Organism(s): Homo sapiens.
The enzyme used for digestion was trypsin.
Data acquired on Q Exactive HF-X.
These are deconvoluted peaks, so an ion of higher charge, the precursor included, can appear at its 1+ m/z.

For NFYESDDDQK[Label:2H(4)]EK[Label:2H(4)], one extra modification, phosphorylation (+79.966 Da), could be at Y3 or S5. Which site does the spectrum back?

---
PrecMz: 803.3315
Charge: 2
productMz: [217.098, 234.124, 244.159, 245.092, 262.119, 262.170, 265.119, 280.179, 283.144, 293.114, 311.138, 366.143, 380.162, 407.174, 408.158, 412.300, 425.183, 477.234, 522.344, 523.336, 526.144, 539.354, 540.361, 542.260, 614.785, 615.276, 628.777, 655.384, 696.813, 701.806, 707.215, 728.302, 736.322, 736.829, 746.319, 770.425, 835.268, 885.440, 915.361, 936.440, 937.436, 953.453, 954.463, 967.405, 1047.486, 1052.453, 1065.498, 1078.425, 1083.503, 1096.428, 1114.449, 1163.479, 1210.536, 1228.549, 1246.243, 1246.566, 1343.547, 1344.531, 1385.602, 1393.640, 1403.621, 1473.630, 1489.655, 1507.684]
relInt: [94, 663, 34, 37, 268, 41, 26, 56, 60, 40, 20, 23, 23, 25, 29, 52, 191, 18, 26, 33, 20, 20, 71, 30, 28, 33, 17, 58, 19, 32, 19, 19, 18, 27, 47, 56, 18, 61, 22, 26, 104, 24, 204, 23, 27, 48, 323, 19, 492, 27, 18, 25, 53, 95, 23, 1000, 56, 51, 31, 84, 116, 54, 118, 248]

b3 at 425.183 and y8 at 1052.453: consistent with S5, not with Y3. The modification resides on S5; written in full, NFYES[Phospho]DDDQK[Label:2H(4)]EK[Label:2H(4)].

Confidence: near certain, 99%
What each peak is:
y2: 280.179
y3: 412.300
y4: 540.361
y5: 655.384
y6: 770.425
y7: 885.440
y8: 1052.453
y10: 1344.531
y11^2: 746.319
b2: 262.119
b3: 425.183
y2-H2O: 262.170
y4-H2O: 522.344
y4-NH3: 523.336
y8-H3PO4: 954.463
y9-H3PO4: 1083.503
y9-H2O: 1163.479
y9-H3PO4^2: 542.260
y10-H3PO4: 1246.566
y11-H3PO4: 1393.640
y11-H2O: 1473.630
b2-NH3: 245.092
b3-H2O: 407.174
b3-NH3: 408.158
a2: 234.124
int YE-CO: 265.119
int FY-CO: 283.144
int YE: 293.114
int FY: 311.138